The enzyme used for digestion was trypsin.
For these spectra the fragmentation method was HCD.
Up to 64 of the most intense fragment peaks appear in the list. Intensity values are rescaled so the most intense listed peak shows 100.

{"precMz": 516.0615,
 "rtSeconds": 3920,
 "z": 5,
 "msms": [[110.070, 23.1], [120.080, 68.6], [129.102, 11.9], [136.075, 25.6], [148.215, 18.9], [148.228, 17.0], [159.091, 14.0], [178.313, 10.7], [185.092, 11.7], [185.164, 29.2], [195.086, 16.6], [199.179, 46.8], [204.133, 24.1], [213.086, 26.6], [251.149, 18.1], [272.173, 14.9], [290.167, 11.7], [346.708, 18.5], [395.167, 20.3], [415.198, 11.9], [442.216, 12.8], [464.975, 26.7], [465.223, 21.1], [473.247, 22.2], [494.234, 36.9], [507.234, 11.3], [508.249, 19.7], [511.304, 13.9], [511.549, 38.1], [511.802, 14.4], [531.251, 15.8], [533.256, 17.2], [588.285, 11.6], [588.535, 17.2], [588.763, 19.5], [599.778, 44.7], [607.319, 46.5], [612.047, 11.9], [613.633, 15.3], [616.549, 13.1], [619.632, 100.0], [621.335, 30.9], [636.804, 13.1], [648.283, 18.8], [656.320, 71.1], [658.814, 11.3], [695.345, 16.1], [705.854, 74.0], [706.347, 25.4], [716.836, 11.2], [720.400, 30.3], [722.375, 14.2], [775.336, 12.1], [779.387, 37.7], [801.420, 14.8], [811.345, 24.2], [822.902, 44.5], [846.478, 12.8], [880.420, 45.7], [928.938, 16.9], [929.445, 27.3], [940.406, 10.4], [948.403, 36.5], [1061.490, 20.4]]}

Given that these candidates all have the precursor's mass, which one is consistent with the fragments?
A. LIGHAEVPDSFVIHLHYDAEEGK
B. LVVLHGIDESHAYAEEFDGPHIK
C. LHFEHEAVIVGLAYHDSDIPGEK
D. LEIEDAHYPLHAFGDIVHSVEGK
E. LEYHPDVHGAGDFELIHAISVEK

Choice A (LIGHAEVPDSFVIHLHYDAEEGK). Count the b and y ions that match: 17 for A, 0 for B, 1 for C, 3 for D and 0 for E.

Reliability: high
Labelled peaks: 110.070 -> imm H | 120.080 -> imm F | 129.102 -> y1-H2O+ | 136.075 -> imm Y | 185.092 -> internal-PD-CO | 195.086 -> internal-GH | 199.179 -> a2+ | 204.133 -> y2+ | 213.086 -> internal-PD | 251.149 -> internal-IH | 395.167 -> internal-GHAE | 531.251 -> y9++ | 533.256 -> y5+ | 599.778 -> y10++ | 619.632 -> y16+++ | 621.335 -> b6+ | 648.283 -> y6+ | 656.320 -> y11++ | 705.854 -> y12++ | 720.400 -> b7+ | 779.387 -> y13++ | 811.345 -> y7+ | 822.902 -> y14++ | 880.420 -> y15++ | 928.938 -> y16++ | 929.445 -> y16++ iso1 | 948.403 -> y8+ | 1061.490 -> y9+